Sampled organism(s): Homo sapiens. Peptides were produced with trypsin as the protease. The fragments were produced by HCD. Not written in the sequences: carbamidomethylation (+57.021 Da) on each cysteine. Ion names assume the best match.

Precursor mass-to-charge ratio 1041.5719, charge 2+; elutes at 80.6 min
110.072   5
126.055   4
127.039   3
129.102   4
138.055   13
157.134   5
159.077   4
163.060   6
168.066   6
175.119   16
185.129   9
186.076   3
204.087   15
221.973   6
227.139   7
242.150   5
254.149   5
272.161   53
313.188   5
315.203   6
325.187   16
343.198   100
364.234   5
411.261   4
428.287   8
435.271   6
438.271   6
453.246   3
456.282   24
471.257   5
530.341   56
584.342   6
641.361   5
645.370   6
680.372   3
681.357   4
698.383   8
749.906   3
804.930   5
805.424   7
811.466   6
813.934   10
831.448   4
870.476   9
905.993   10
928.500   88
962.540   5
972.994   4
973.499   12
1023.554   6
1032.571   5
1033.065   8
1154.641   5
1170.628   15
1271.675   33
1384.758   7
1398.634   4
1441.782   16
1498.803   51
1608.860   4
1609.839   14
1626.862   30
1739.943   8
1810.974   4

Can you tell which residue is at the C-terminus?
Arginine [R].

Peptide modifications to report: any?
None to report.

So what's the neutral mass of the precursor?
2081.129 Da = 2 × (m/z − 1.00728).

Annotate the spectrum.
343.198 b4+, 928.500 y8+, 530.341 y5+, 272.161 b3+, 1498.803 y14+, 1271.675 y11+, 1626.862 y15+, 456.282 b5+, 325.187 b4-H2O+, 1441.782 y13+, 175.119 y1+, 1170.628 y10+, 905.993 y17++, 813.934 y15++, 870.476 y16++, 185.129 AI internal, 698.383 b8+, 1033.065 precursor-NH3++, 428.287 a5+, 1739.943 y16+, 805.424 y15-NH3++, 1384.758 y12+, 811.466 b9+, 438.271 b5-H2O+, 1023.554 b11-H2O+, 315.203 a4+, 584.342 b6+, 645.370 y6+, 641.361 b7+, 1154.641 b12+, 242.150 IQ internal, 157.134 AI-CO internal, 313.188 AIQ internal, 804.930 y15-H2O++, 254.149 b3-H2O+, 1032.571 precursor-H2O++, 962.540 y18++, 681.357 b8-NH3+, 1608.860 y15-H2O+, 159.077 b2+, 1810.974 y17+, 831.448 y7+, 680.372 b8-H2O+, 749.906 y14++

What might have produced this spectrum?
  SAIAIQGGLTELPWDGGLKR - very strong, 99%

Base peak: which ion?
The annotation at m/z 343.198 is b4+, which stands for the first 4 residues (SAIA), charge 1+.